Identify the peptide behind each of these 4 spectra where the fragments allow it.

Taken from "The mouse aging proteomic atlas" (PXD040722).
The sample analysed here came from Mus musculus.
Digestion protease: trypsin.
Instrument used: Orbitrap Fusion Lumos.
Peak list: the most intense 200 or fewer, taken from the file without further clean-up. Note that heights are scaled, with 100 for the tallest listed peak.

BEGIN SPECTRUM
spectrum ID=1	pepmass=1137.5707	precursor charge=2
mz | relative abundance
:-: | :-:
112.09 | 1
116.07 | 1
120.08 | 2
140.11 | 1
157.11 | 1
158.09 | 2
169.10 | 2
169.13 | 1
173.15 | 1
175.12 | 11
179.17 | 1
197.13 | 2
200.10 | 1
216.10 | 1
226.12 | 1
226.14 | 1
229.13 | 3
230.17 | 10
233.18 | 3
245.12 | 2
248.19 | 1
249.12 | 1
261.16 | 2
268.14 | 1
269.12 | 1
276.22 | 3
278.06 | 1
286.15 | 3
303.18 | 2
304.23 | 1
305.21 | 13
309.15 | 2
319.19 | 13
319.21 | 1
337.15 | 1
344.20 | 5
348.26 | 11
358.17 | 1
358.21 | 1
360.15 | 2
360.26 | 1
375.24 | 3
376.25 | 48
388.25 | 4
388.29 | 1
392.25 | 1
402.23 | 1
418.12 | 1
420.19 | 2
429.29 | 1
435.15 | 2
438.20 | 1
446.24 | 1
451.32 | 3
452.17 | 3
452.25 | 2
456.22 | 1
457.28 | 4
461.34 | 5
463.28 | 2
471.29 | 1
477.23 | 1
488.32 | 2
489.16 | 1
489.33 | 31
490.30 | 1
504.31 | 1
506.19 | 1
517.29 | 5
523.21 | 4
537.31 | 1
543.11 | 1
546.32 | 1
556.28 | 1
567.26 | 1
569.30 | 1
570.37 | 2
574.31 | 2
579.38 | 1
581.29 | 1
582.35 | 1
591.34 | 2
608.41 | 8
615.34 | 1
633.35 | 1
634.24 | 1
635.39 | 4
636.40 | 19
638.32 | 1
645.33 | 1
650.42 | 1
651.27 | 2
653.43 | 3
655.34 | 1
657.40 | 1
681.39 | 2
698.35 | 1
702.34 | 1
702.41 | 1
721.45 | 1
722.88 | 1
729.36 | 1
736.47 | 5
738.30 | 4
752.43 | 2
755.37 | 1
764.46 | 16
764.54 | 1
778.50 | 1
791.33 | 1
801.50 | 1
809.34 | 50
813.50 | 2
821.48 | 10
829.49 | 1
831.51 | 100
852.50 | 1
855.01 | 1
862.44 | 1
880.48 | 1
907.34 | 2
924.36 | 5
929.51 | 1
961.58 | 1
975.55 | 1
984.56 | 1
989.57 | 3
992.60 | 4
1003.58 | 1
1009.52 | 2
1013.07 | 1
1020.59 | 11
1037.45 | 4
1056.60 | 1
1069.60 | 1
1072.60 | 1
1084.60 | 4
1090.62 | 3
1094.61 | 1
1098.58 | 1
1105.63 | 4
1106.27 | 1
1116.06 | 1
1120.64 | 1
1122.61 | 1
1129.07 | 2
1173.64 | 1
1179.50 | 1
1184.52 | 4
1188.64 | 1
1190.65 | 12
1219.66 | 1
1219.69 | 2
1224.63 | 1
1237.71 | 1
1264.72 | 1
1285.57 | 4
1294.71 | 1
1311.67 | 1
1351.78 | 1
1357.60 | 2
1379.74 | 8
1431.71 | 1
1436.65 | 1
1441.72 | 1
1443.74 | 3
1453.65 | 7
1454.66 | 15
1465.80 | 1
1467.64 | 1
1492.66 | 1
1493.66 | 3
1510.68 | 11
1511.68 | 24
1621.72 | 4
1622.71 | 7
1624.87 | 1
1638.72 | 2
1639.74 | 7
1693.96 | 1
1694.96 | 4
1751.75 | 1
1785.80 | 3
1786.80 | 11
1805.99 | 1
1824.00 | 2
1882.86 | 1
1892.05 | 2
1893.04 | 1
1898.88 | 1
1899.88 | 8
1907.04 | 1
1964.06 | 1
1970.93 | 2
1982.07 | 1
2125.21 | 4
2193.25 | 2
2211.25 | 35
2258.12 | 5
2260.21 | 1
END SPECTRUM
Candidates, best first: {"[+304.2071]-ALFQGPATFLDASQAC[+45.9877]QR": "fairly confident, 90%"}
Peak annotations: 175.12 y1 +R, 303.18 y2 +Q, 452.17 y3 +C[+45.9877], 523.21 y4 +A, 651.27 y5 +Q, 738.30 y6 +S, 809.34 y7 +A, 924.36 y8 +D, 1037.45 y9 +L, 1184.52 y10 +F, 1285.57 y11 +T, 1453.65 y13 +PA, 1510.68 y14 +G, 1638.72 y15 +Q, 1785.80 y16 +F, 1898.88 y17 +L, 376.25 b1 +[+304.2071]-A, 489.33 b2 +L, 636.40 b3 +F, 764.46 b4 +Q, 821.48 b5 +G, 989.57 b7 +PA, 1090.62 b8 +T, 1465.80 b11 +FLD, 157.11 y1-H2O, 158.09 y1-NH3, 286.15 y2-NH3, 435.15 y3-NH3, 506.19 y4-NH3, 634.24 y5-NH3, 791.33 y7-H2O, 907.34 y8-NH3, 1492.66 y14-H2O, 1621.72 y15-NH3, 1072.60 b8-H2O, 348.26 a1, 461.34 a2, 608.41 a3, 736.47 a4, 961.58 a7, 200.10 internal QA, 216.10 internal SQ, 226.12 internal GPA, 249.12 internal TF, 261.16 internal LF, 278.06 internal C[+45.9877]Q, 358.17 internal ASQA, 446.24 internal LFQG, 477.23 internal TFLD, 645.33 internal PATFLD, 112.09 imm R-NH3, 120.08 imm F, 305.21 tag ion

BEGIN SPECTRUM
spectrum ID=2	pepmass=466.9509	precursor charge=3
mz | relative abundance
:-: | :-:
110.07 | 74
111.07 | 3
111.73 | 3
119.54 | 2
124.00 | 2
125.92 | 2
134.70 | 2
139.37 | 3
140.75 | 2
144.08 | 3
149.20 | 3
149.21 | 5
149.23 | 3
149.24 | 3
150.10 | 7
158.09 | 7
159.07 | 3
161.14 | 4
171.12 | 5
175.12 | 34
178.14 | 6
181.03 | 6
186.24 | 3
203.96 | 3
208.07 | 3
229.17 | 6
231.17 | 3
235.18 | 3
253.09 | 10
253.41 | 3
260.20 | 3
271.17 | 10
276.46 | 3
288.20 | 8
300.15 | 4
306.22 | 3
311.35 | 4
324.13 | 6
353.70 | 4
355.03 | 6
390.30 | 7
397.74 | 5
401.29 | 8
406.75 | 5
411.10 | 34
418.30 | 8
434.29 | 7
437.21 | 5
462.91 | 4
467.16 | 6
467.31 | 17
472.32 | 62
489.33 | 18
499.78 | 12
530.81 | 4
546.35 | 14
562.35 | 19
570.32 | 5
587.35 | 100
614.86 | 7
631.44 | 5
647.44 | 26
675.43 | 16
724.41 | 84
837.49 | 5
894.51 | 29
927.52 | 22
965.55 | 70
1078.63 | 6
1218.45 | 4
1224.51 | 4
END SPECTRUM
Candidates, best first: none found

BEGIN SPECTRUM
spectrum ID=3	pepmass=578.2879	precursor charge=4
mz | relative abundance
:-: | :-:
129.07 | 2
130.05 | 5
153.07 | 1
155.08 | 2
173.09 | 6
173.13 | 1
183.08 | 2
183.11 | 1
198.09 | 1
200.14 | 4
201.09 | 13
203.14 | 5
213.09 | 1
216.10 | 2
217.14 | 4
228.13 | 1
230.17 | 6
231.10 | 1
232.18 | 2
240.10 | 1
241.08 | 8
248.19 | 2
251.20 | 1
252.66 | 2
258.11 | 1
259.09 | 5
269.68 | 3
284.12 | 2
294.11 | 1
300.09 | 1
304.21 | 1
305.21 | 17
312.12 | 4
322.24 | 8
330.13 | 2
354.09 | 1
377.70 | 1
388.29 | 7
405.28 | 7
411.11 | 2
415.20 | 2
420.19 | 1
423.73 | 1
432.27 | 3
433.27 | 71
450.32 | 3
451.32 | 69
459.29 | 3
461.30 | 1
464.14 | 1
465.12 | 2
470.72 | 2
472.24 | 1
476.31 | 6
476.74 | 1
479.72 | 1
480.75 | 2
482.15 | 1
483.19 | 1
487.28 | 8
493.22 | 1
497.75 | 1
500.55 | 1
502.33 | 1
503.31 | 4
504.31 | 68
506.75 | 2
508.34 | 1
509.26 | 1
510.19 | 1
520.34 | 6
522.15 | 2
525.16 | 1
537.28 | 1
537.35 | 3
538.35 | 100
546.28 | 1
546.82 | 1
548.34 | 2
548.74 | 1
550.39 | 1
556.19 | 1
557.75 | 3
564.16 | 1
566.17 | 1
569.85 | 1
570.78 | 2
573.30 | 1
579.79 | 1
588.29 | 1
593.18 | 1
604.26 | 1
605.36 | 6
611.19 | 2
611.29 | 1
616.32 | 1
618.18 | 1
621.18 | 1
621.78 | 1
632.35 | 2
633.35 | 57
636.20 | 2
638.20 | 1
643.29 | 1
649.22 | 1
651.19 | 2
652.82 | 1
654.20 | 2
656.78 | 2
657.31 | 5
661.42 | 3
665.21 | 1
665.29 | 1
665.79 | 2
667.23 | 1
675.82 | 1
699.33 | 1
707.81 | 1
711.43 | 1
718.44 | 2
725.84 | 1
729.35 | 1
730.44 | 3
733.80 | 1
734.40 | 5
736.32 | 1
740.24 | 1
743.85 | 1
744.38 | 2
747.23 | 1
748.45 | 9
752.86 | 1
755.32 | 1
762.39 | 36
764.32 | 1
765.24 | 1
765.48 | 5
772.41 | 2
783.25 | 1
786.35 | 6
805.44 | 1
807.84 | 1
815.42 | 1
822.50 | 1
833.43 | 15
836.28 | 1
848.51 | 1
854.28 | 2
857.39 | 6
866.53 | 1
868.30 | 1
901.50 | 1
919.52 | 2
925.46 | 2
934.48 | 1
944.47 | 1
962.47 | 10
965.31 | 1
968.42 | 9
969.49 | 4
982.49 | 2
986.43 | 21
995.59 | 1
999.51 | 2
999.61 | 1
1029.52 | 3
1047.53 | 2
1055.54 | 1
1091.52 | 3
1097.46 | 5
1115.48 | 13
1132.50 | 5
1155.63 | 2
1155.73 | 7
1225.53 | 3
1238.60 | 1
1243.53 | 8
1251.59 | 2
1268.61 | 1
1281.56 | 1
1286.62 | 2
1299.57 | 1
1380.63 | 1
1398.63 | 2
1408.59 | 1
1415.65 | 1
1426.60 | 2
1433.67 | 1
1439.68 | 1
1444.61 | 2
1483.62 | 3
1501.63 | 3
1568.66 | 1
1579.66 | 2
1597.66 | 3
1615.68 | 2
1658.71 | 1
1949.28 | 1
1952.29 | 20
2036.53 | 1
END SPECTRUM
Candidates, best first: {"[+304.2071]-QAEEAEEQSNTNLSK[+304.2071] and an aluminium ion in place of three protons (+23.958 Da), position not fixed by the fragments": "fairly confident, 90%"}
Peak annotations: 451.32 y1 +K[+304.2071], 538.35 y2 +S, 269.68 y2^2+, 765.48 y4 +NL, 866.53 y5 +T, 433.27 b1 +[+304.2071]-Q, 504.31 b2 +A, 633.35 b3 +E, 762.39 b4 +E, 833.43 b5 +A, 986.43 b6 +E[+23.9581], 1115.48 b7 +E, 1243.53 b8 +Q, 1444.61 b10 +SN, 520.34 y2-H2O, 748.45 y4-NH3, 848.51 y5-H2O, 487.28 b2-NH3, 616.32 b3-NH3, 744.38 b4-H2O, 815.42 b5-H2O, 968.42 b6-H2O, 1097.46 b7-H2O, 1225.53 b8-H2O, 1426.60 b10-H2O, 405.28 a1, 476.31 a2, 605.36 a3, 734.40 a4, 805.44 a5, 173.09 internal AE-CO, 183.08 internal AE-H2O, 198.09 internal QS-H2O, 200.14 internal NL-CO, 201.09 internal AE, 216.10 internal QS, 228.13 internal NL, 231.10 internal EE-CO, 240.10 internal EQ-H2O, 241.08 internal EE-H2O, 258.11 internal EQ, 259.09 internal EE, 312.12 internal AEE-H2O, 330.13 internal AEE, 354.09 internal EAE[+23.9581], 411.11 internal E[+23.9581]EQ, 482.15 internal AE[+23.9581]EQ, 305.21 tag ion

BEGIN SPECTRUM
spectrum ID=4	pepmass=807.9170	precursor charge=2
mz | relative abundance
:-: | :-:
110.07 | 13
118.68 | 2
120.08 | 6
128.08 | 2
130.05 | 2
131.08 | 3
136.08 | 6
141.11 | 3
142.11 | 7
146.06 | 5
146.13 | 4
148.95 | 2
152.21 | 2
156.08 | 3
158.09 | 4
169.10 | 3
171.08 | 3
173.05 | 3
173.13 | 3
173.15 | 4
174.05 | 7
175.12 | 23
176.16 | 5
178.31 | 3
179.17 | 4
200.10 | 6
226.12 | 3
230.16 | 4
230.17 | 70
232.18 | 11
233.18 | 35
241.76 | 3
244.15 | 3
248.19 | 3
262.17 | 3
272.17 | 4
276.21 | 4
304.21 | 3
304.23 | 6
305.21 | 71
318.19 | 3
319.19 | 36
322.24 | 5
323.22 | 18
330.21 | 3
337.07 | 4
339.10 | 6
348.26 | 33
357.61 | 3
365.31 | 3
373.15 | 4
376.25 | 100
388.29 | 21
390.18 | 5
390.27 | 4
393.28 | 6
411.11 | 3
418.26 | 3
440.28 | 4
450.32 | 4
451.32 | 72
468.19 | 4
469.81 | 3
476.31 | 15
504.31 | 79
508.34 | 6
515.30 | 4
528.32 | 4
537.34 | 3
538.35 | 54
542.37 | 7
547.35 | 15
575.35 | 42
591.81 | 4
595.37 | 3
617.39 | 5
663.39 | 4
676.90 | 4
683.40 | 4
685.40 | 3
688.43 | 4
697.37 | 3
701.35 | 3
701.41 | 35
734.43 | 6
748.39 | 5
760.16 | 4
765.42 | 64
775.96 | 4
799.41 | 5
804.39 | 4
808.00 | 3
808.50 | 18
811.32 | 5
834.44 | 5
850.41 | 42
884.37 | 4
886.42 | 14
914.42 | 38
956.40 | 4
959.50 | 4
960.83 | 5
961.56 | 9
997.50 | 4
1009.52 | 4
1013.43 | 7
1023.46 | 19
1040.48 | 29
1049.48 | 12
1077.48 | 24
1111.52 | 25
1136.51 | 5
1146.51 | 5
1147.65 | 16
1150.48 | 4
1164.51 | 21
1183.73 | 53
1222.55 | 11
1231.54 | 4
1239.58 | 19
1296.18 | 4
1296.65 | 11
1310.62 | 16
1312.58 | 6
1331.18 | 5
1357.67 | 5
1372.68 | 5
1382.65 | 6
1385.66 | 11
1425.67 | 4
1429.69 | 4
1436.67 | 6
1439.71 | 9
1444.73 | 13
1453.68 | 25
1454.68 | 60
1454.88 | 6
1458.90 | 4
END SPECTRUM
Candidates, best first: {"[+304.2071]-AQAW[+3.9949]C[+45.9877]YSK[+304.2071]": "tentative, 40%"}
Peak annotations: 451.32 y1 +K[+304.2071], 538.35 y2 +S, 701.41 y3 +Y, 850.41 y4 +C[+45.9877], 1040.48 y5 +W[+3.9949], 1111.52 y6 +A, 1239.58 y7 +Q, 376.25 b1 +[+304.2071]-A, 504.31 b2 +Q, 575.35 b3 +A, 765.42 b4 +W[+3.9949], 914.42 b5 +C[+45.9877], 1077.48 b6 +Y, 1164.51 b7 +S, 683.40 y3-H2O, 1023.46 y5-NH3, 1222.55 y7-NH3, 748.39 b4-NH3, 1146.51 b7-H2O, 348.26 a1, 476.31 a2, 547.35 a3, 886.42 a5, 1049.48 a6, 1136.51 a7, 799.41 precursor-NH3^2+, 200.10 internal QA, 390.18 internal QAW[+3.9949], 411.11 internal AW[+3.9949]C[+45.9877], 136.08 imm Y, 305.21 tag ion